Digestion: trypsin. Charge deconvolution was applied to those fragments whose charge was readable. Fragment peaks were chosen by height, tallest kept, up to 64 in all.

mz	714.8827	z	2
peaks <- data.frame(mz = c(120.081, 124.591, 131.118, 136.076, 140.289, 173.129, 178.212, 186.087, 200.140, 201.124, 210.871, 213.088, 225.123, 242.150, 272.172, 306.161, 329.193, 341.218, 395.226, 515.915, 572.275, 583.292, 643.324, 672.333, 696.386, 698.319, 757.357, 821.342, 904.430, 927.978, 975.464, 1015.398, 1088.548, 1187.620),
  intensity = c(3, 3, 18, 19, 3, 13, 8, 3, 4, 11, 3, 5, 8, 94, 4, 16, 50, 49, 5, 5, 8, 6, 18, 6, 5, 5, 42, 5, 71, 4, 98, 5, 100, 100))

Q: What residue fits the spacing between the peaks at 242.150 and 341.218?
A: With a residue mass of 99.068, valine (V) matches the gap of 99.068.

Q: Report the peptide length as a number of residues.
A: Peptide length = 14 residues.

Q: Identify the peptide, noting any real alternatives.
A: {"IQVLAFNAAGDGPR": "confident"}

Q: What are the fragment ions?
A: y2 (272.172); y3 (329.193); y6 (572.275); y7 (643.324); y8 (757.357); y9 (904.430); y10 (975.464); y11 (1088.548); y12 (1187.620); b2 (242.150); b3 (341.218); b2-NH3 (225.123); int(NA) (186.087); imm F (120.081)

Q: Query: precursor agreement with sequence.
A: -0.9 ppm, based on a calculated m/z of 714.8833.

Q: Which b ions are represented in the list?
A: b2 and b3.

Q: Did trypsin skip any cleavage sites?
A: Missed cleavages: none.

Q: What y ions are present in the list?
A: y2, y3, y6, y7, y8, y9, y10, y11 and y12.